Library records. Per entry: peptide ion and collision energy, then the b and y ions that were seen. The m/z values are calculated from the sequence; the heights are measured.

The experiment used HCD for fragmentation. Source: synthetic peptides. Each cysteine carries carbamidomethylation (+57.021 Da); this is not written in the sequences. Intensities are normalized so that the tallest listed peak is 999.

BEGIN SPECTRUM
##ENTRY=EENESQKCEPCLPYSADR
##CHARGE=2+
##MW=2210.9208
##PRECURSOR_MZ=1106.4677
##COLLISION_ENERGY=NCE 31
| Peak m/z | intensity | annotation |
| ----- | ----- | ----- |
| 175.119 | 237 | y1 |
| 259.092 | 29 | b2 |
| 290.146 | 37 | y2 |
| 361.183 | 41 | y3 |
| 373.135 | 78 | b3 |
| 448.215 | 137 | y4 |
| 502.178 | 44 | b4 |
| 611.278 | 25 | y5 |
| 708.331 | 872 | y6 |
| 717.269 | 45 | b6 |
| 748.337 | 84 | y12(2+) |
| 812.366 | 29 | y13(2+) |
| 821.415 | 129 | y7 |
| 855.882 | 91 | y14(2+) |
| 977.425 | 102 | y16(2+) |
| 981.446 | 37 | y8 |
| 1005.394 | 88 | b8 |
| 1041.946 | 32 | y17(2+) |
| 1078.499 | 999 | y9 |
| 1134.437 | 189 | b9 |
| 1207.541 | 233 | y10 |
| 1367.572 | 370 | y11 |
| 1495.667 | 115 | y12 |
| 1504.604 | 37 | b12 |
END SPECTRUM

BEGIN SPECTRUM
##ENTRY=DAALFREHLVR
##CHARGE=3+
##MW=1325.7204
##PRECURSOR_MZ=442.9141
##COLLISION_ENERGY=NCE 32
| Peak m/z | intensity | annotation |
| ----- | ----- | ----- |
| 175.119 | 151 | y1 |
| 187.071 | 249 | b2 |
| 258.108 | 76 | b3 |
| 262.669 | 11 | y4(2+) |
| 274.187 | 35 | y2 |
| 327.190 | 3 | y5(2+) |
| 371.193 | 4 | b4 |
| 387.271 | 57 | y3 |
| 405.241 | 57 | y6(2+) |
| 478.775 | 384 | y7(2+) |
| 524.330 | 48 | y4 |
| 535.317 | 579 | y8(2+) |
| 570.835 | 999 | y9(2+) |
| 606.354 | 79 | y10(2+) |
| 653.373 | 35 | y5 |
| 803.405 | 7 | b7 |
END SPECTRUM

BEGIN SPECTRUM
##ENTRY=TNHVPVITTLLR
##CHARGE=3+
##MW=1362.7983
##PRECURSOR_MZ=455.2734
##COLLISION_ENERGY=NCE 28
| Peak m/z | intensity | annotation |
| ----- | ----- | ----- |
| 175.119 | 71 | y1 |
| 251.671 | 38 | y4(2+) |
| 275.143 | 145 | b5(2+) |
| 288.203 | 114 | y2 |
| 302.195 | 59 | y5(2+) |
| 324.677 | 47 | b6(2+) |
| 353.157 | 120 | b3 |
| 358.737 | 36 | y6(2+) |
| 401.287 | 217 | y3 |
| 452.225 | 503 | b4 |
| 502.335 | 387 | y4 |
| 549.278 | 98 | b5 |
| 603.382 | 999 | y5 |
| 648.346 | 562 | b6 |
| 716.466 | 254 | y6 |
| 761.430 | 65 | b7 |
END SPECTRUM

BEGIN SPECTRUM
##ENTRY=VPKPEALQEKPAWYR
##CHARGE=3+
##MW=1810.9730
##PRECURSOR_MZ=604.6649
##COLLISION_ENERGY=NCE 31
| Peak m/z | intensity | annotation |
| ----- | ----- | ----- |
| 175.119 | 34 | y1 |
| 197.128 | 58 | b2 |
| 325.223 | 48 | b3 |
| 338.182 | 15 | y2 |
| 346.679 | 59 | y5(2+) |
| 410.727 | 21 | y6(2+) |
| 524.262 | 22 | y3 |
| 539.277 | 106 | y8(2+) |
| 551.319 | 4 | b5 |
| 560.822 | 6 | b10(2+) |
| 595.299 | 34 | y4 |
| 595.819 | 29 | y9(2+) |
| 622.356 | 16 | b6 |
| 631.338 | 81 | y10(2+) |
| 692.352 | 453 | y5 |
| 695.859 | 42 | y11(2+) |
| 735.440 | 29 | b7 |
| 744.386 | 999 | y12(2+) |
| 808.433 | 185 | y13(2+) |
| 820.446 | 67 | y6 |
| 856.960 | 81 | y14(2+) |
| 863.499 | 24 | b8 |
| 949.489 | 76 | y7 |
| 992.541 | 40 | b9 |
| 1077.548 | 61 | y8 |
| 1120.636 | 5 | b10 |
| 1190.632 | 23 | y9 |
| 1261.669 | 17 | y10 |
| 1390.711 | 7 | y11 |
| 1487.764 | 13 | y12 |
END SPECTRUM